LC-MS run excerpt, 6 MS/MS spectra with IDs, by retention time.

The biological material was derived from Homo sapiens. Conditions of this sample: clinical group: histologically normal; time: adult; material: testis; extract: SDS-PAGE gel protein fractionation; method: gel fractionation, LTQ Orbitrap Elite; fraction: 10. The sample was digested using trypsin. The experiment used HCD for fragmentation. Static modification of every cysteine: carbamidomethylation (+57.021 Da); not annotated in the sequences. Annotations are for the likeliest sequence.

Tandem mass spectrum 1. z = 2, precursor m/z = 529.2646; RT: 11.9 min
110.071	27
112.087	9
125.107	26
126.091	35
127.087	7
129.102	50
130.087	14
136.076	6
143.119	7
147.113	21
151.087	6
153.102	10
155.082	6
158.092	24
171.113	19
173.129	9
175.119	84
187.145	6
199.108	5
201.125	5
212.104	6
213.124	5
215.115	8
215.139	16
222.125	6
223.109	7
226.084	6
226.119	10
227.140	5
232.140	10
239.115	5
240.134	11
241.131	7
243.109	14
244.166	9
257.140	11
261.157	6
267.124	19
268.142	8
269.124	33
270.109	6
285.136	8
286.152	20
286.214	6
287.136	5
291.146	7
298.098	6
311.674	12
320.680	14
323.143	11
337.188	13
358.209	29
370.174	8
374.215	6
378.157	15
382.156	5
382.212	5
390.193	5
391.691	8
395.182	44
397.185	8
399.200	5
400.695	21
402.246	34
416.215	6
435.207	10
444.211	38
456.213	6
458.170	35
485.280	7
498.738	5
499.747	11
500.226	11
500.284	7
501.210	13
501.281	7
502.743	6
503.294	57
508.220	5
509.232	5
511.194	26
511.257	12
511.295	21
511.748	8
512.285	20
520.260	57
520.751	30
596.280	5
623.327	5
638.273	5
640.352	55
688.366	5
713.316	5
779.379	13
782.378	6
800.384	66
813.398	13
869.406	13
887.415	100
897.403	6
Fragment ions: y1 +R (175.119), y2 +G (232.140), y4 +GL (402.246), y5 +T (503.294), y6 +H (640.352), y6++ (320.680), y7 +C (800.384), y7++ (400.695), y8 +S (887.415), y8++ (444.211), b1 +[Acetyl]-K (171.113), y1-NH3 (158.092), y2-NH3 (215.115), y5-H2O (485.280), y6-NH3 (623.327), y6-H2O++ (311.674), y7-H2O (782.378), y7-H2O++ (391.691), y8-H2O (869.406), y8-H2O++ (435.207), b2-H2O (240.134), b5-H2O (638.273), a1 (143.119), prec-H2O++ (520.260), prec-NH3++ (520.751), int HT (239.115), int CH (298.098), imm H (110.071), imm R-NH3 (112.087)
ID: [Acetyl]-KSCHTGLGR
Est. probability: 99%

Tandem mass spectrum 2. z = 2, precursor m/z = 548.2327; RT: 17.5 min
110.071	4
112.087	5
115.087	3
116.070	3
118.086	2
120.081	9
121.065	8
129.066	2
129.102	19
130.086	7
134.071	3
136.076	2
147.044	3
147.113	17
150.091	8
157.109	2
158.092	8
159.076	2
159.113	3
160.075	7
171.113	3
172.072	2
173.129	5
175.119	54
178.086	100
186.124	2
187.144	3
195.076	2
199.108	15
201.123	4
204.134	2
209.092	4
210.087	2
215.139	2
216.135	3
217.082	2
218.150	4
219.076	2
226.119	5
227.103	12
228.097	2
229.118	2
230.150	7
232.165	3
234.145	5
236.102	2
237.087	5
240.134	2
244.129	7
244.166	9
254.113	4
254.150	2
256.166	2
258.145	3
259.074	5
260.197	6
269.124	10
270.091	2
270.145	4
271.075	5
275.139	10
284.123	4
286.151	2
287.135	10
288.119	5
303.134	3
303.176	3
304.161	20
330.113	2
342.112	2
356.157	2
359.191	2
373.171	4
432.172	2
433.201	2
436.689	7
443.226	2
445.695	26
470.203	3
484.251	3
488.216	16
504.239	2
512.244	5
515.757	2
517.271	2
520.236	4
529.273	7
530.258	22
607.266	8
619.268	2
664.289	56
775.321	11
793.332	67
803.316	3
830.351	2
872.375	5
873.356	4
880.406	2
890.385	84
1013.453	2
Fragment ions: y1 +R (175.119), y2 +E (304.161), y3 +E (433.201), y4 +S (520.236), y5 +S (607.266), y6 +G (664.289), y7 +E (793.332), y8 +P (890.385), y8++ (445.695), b2 +[Acetyl]-YP (303.134), b3 +E (432.172), y1-H2O (157.109), y1-NH3 (158.092), y2-H2O (286.151), y2-NH3 (287.135), y7-H2O (775.321), y8-H2O (872.375), y8-NH3 (873.356), y8-H2O++ (436.689), a1 (178.086), a2 (275.139), int PE-CO (199.108), int PE-H2O (209.092), int SE (217.082), int PE (227.103), int PEG (284.123), imm R-NH3 (112.087), imm Y (136.076)
ID: [Acetyl]-YPEGSSEER
Est. probability: 99%

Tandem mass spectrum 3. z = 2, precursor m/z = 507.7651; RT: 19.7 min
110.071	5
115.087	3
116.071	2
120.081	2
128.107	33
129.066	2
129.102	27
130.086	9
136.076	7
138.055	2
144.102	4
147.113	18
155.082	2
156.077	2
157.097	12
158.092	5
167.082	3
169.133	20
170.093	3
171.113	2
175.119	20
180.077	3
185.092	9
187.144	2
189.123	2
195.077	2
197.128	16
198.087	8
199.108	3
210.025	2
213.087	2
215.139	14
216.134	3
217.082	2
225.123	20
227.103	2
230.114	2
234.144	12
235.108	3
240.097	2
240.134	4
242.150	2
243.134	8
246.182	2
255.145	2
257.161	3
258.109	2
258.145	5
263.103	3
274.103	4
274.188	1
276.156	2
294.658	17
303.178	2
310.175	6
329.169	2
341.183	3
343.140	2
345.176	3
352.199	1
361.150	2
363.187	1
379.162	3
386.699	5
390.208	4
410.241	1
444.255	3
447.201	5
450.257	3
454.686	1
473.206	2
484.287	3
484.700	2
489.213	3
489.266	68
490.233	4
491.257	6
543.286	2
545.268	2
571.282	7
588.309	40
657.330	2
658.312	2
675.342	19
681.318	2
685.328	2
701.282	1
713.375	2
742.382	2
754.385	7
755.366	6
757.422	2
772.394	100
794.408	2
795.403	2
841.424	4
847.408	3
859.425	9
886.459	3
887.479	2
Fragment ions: y1 +R (175.119), y2 +Q (303.178), y3 +S (390.208), y4 +T (491.257), y5 +P (588.309), y5++ (294.658), y6 +S (675.342), y7 +P (772.394), y7++ (386.699), y8 +S (859.425), b2 +[Acetyl]-LS (243.134), y1-NH3 (158.092), y5-NH3 (571.282), y6-H2O (657.330), y6-NH3 (658.312), y6-H2O++ (329.169), y7-H2O (754.385), y7-NH3 (755.366), b2-H2O (225.123), a1 (128.107), a2 (215.139), int SP-CO (157.097), int SP-H2O (167.082), int PT-CO (171.113), int SP (185.092), int PT (199.108)
ID: [Acetyl]-LSPSPTSQR
Est. probability: 99%

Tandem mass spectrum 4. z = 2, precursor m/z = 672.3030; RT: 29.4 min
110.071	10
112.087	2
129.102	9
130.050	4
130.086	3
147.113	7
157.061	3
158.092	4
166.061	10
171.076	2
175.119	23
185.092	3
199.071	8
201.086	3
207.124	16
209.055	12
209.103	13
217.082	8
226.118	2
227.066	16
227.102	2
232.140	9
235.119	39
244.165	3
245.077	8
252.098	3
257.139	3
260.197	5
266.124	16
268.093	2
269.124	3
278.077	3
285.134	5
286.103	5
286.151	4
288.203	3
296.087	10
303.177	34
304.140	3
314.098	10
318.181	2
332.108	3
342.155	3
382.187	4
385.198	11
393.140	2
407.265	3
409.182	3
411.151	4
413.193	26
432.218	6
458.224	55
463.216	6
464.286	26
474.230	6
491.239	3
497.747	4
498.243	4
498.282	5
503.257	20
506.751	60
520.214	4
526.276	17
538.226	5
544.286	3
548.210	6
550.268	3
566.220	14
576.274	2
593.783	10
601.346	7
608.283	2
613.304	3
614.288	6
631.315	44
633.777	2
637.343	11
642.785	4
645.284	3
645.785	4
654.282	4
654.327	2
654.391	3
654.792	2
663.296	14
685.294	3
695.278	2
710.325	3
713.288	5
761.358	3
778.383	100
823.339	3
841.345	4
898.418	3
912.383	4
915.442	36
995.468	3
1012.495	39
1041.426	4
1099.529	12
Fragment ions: y1 +R (175.119), y2 +Q (303.177), y3 +E (432.218), y4 +A (503.257), y5 +Q (631.315), y6 +F (778.383), y7 +H (915.442), y7++ (458.224), y8 +P (1012.495), y8++ (506.751), y9 +S (1099.529), y9++ (550.268), y10++ +S (593.783), b2 +[Acetyl]-DS (245.077), b3 +S (332.108), b5 +PH (566.220), b6 +F (713.288), b7 +Q (841.345), b8 +A (912.383), b9 +E (1041.426), y1-NH3 (158.092), y2-NH3 (286.151), y5-H2O (613.304), y5-NH3 (614.288), y6-NH3 (761.358), y7-NH3 (898.418), y8-NH3 (995.468), y8-H2O++ (497.747), y8-NH3++ (498.243), b2-H2O (227.066), b3-H2O (314.098), b4-H2O (411.151), b5-H2O (548.210), b6-H2O (695.278), b7-H2O (823.339), a1 (130.050), a2 (217.082), a5 (538.226), a6 (685.294), prec-H2O++ (663.296), int SP (185.092), int AE (201.086), int PH-CO (207.124), int PH (235.119), int HF-CO (257.139), int HF (285.134), int PHF (382.187), int SSPH (409.182), int HFQ (413.193), int PHFQAE (710.325), imm H (110.071), imm R-NH3 (112.087)
ID: [Acetyl]-DSSPHFQAEQR
Est. probability: 99%

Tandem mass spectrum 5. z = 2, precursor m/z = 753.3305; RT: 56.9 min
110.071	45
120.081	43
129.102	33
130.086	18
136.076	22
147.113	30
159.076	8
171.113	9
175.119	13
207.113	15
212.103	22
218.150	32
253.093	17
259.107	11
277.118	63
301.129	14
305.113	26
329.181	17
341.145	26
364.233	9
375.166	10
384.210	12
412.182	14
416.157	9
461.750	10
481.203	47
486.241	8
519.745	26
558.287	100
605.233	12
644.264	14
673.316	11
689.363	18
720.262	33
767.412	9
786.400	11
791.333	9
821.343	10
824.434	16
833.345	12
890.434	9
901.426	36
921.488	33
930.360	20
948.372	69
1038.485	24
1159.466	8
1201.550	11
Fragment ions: y1 +K (147.113), y2 +A (218.150), y5 +PNE (558.287), y6 +D (673.316), y7 +L (786.400), y8 +D (901.426), y9 +H (1038.485), y9++ (519.745), y10 +Y (1201.550), b2 +[Acetyl]-DF (305.113), b4 +YH (605.233), b5 +D (720.262), b6 +L (833.345), b7 +D (948.372), b9 +PN (1159.466), y1-H2O (129.102), y1-NH3 (130.086), y3-H2O (329.181), b7-H2O (930.360), a2 (277.118), int PN (212.103), int HD (253.093), int YH (301.129), int PNE (341.145), int PNEA (412.182), int YHD (416.157), int HDLD (481.203), imm H (110.071), imm F (120.081), imm Y (136.076)
ID: [Acetyl]-DFYHDLDPNEAK
Est. probability: 99%

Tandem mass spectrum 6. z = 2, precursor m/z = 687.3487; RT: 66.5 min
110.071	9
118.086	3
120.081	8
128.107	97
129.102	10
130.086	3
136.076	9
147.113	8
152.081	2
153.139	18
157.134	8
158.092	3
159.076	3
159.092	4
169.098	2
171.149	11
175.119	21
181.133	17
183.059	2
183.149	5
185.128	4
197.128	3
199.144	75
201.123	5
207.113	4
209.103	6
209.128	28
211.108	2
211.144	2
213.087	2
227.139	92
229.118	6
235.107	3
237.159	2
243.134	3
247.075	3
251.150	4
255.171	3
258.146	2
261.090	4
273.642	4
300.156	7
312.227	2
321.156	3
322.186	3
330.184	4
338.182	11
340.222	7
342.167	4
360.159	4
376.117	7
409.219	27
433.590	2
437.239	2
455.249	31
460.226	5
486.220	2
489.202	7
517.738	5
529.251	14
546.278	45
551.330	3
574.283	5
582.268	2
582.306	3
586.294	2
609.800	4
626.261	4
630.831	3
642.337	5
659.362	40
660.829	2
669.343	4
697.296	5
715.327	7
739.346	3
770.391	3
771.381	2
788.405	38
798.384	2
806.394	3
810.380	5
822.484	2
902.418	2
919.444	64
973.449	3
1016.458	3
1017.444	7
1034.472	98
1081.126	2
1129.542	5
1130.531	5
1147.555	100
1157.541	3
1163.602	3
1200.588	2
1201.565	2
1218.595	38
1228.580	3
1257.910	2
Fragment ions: y1 +R (175.119), y2 +Y (338.182), y3 +A (409.219), y4 +H (546.278), y5 +I (659.362), y5++ (330.184), y6 +E (788.405), y7 +M (919.444), y7++ (460.226), y8 +D (1034.472), y8++ (517.738), y9 +L (1147.555), y9++ (574.283), y10 +A (1218.595), y10++ (609.800), b2 +[Acetyl]-LA (227.139), b3 +L (340.222), b4 +D (455.249), b5 +M (586.294), b6 +E (715.327), y1-NH3 (158.092), y2-NH3 (321.156), y4-NH3 (529.251), y5-NH3 (642.337), y6-H2O (770.391), y6-NH3 (771.381), y7-NH3 (902.418), y8-H2O (1016.458), y8-NH3 (1017.444), y9-H2O (1129.542), y9-NH3 (1130.531), y10-H2O (1200.588), y10-NH3 (1201.565), b2-H2O (209.128), b4-H2O (437.239), a1 (128.107), a2 (199.144), a3 (312.227), int AL-CO (157.134), int AL (185.128), int LD-CO (201.123), int AY-CO (207.113), int HA (209.103), int LD (229.118), int AY (235.107), int EI (243.134), int DM (247.075), int IH (251.150), int ME (261.090), int ALD (300.156), int IHA (322.186), int LDM (360.159), int DME (376.117), int LDME (489.202), imm H (110.071), imm Y (136.076)
ID: [Acetyl]-LALDMEIHAYR
Est. probability: 99%